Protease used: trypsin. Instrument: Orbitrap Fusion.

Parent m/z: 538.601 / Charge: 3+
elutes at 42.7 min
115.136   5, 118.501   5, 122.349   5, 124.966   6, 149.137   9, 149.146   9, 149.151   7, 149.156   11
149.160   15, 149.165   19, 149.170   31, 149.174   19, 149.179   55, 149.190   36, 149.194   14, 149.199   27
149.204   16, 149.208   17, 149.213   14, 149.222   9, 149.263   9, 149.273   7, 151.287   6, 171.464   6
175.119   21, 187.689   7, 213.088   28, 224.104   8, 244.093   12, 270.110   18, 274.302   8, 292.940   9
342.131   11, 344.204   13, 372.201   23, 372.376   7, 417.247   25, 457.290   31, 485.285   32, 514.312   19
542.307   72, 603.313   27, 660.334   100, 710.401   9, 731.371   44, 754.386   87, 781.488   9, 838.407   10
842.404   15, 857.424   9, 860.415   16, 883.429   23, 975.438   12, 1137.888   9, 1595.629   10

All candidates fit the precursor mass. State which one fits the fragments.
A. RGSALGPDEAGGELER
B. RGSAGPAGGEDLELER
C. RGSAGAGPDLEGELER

A
The counts of b and y ions that match are 12 for A, 3 for B and 4 for C.

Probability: 99%
Ions assigned:
660.33,y6
754.39,b8
542.31,b6
731.37,y7
485.29,b5
457.29,a5
213.09,int PD
603.31,y5
417.25,y3
372.20,b4
883.43,b9
175.12,y1
514.31,a6
270.11,int GPD
860.42,y8
842.40,y8-H2O
344.20,a4
975.44,y9
244.09,int GGE
342.13,int PDE